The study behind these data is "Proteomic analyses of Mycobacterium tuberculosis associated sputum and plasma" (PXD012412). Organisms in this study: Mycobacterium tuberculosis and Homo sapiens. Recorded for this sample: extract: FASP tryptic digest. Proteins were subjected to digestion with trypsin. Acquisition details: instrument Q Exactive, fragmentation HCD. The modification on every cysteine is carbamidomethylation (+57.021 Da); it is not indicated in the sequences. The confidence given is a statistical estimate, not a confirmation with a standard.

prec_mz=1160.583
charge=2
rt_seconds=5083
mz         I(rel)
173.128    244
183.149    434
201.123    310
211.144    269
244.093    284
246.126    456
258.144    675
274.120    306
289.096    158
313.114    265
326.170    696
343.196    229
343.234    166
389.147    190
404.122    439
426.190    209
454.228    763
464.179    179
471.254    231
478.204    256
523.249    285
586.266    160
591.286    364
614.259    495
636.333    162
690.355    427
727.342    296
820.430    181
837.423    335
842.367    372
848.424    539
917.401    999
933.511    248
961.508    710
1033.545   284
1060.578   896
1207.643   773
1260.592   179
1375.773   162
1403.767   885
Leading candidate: SLGLPENHIVFPVPIDQCIDG (prob. 0.90)
Chemical formula: C104H162N26O32S | Theoretical neutral mass: 2319.1569 Da | Cleavages seen: 8 of 20 | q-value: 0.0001 | Species: Homo sapiens | Stretches of unproven order: S1-L2, L4-H8, P12-V13, P14-Q17, C18-G21
Annotated peaks: 173.13 is a2; 183.15 is LP-CO internal; 201.12 is b2; 211.14 is LP internal; 244.09 is EN internal; 246.13 is CI-CO internal; 258.14 is b3; 274.12 is CI internal; 289.10 is QC internal; 326.17 is PID internal; 389.15 is CID internal; 404.12 is DQC internal; 454.23 is LPEN internal; 464.18 is y4; 478.20 is PENH internal; 591.29 is PENHI internal; 614.26 is PIDQC internal; 690.36 is PENHIV internal; 727.34 is PIDQCI internal; 820.43 is a8; 848.42 is b8; 917.40 is y8; 933.51 is a9; 961.51 is b9; 1060.58 is b10; 1207.64 is b11; 1260.59 is y11; 1375.77 is a13; 1403.77 is b13